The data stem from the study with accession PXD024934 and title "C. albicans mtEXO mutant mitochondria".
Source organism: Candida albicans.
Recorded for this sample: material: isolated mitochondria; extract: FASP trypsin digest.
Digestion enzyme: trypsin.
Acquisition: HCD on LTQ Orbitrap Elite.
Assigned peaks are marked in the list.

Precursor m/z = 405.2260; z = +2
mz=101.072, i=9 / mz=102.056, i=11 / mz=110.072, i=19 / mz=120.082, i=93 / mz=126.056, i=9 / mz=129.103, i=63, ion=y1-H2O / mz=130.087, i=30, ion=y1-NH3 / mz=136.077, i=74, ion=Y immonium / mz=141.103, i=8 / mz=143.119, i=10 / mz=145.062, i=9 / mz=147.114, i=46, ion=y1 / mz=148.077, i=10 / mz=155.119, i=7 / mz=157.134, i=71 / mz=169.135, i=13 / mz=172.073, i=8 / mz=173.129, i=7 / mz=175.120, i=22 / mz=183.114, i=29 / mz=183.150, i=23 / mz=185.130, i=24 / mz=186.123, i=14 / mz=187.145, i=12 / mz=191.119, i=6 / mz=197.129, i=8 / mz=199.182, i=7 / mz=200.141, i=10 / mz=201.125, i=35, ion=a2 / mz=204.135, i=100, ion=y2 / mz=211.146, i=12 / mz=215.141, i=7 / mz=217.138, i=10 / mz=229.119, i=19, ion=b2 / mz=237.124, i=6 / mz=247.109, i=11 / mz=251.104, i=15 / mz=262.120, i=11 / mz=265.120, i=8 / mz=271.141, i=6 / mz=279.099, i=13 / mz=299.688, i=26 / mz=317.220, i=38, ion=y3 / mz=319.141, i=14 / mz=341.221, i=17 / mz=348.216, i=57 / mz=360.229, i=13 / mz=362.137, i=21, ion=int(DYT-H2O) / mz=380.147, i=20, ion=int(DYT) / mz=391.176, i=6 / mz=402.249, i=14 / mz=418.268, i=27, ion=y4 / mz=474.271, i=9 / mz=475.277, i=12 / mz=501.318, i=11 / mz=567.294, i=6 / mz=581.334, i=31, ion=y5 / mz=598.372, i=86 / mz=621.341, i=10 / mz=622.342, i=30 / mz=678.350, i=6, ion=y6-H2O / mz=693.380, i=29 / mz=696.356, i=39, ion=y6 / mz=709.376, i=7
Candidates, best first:
1. LDYTLGK (99%)
Calculated mass: 808.4331 Da; Precursor error: +5.4 ppm; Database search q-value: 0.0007; Protein: Kynurenine 3-monooxygenase (BNA4, Q5A7M3); Protein's organism: Candida albicans; Stretches of unproven order: none